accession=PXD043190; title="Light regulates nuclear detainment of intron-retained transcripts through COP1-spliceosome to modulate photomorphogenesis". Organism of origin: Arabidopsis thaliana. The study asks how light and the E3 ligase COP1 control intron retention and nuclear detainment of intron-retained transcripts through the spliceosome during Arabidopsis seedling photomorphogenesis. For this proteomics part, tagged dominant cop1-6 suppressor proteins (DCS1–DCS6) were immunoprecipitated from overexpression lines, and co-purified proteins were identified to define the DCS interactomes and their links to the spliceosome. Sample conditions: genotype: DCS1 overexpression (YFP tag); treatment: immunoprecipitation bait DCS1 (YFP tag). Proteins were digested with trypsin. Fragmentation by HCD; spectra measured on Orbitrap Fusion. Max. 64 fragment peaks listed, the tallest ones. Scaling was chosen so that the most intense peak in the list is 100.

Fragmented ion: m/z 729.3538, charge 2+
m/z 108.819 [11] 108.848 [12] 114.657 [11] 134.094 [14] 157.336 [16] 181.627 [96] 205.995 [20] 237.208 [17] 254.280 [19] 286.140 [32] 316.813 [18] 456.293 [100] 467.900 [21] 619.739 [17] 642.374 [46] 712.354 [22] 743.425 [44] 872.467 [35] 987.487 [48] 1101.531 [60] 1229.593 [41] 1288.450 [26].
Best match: LDGANDETWPAIR (99%)
Modifications: none
Elemental formula: C63H96N18O22
Intensity explained: 56%
Backbone bonds with an ion: 8 of 12
Neutral mass: 1456.693 Da
Specificity: one end was not made by the enzyme
Fragment assignments: 456.293 -> y4+ | 1101.531 -> y9+ | 987.487 -> y8+ | 642.374 -> y5+ | 743.425 -> y6+ | 1229.593 -> y11+ | 872.467 -> y7+ | 286.140 -> b3+